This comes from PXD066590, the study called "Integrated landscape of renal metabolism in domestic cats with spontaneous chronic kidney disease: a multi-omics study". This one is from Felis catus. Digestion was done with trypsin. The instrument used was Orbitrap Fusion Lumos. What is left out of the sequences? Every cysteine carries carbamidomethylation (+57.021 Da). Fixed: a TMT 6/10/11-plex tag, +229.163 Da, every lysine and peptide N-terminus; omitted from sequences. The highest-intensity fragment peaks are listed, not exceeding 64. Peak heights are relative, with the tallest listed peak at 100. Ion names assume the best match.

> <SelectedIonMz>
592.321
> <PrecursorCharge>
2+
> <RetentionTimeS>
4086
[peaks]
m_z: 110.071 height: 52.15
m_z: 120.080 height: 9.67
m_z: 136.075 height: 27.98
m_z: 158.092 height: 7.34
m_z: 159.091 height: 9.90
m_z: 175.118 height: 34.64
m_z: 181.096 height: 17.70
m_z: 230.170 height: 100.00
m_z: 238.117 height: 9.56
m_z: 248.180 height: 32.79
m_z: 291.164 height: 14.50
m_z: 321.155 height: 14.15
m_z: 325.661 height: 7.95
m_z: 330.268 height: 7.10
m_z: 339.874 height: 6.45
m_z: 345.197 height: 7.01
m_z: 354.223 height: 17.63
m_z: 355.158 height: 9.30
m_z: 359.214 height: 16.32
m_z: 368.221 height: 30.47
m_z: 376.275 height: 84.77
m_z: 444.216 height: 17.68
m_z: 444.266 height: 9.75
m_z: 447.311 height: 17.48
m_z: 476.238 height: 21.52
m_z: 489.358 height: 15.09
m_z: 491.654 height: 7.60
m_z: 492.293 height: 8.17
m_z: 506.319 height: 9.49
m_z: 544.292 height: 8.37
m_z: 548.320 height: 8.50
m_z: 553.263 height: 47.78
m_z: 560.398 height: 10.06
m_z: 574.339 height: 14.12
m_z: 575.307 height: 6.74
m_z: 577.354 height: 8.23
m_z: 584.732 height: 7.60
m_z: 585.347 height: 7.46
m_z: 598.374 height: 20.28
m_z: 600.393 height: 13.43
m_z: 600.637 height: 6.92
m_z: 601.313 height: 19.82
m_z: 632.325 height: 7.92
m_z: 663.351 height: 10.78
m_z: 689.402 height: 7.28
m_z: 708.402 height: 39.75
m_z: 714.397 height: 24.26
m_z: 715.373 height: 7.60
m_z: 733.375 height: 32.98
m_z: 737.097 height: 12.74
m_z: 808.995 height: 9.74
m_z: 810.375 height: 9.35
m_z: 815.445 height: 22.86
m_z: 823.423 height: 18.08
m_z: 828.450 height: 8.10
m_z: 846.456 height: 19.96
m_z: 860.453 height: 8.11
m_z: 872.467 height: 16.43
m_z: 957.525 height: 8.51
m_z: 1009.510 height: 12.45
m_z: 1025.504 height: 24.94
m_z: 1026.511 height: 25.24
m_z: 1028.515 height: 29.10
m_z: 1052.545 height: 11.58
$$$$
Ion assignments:
* 136.075 = imm. Y
* 158.092 = y1-NH3
* 175.118 = y1
* 230.170 = cleaved tag
* 321.155 = y2-NH3
* 476.238 = b2
* 575.307 = b3
* 632.325 = b4
* 708.402 = y6
* 715.373 = b5-H2O
* 733.375 = b5
* 823.423 = y7
* 828.450 = b6-H2O
* 846.456 = b6
* 1009.510 = b7
Peptide: MDVGTIYR, probability 99%
Modifications: only the fixed ones; Calculated monoisotopic mass: 1182.6270 Da; Matched intensity: 31%; Bonds covered: 7 of 7; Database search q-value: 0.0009; Species: Felis catus; Neutral mass: 1182.627 Da; Residues the ladder does not order: none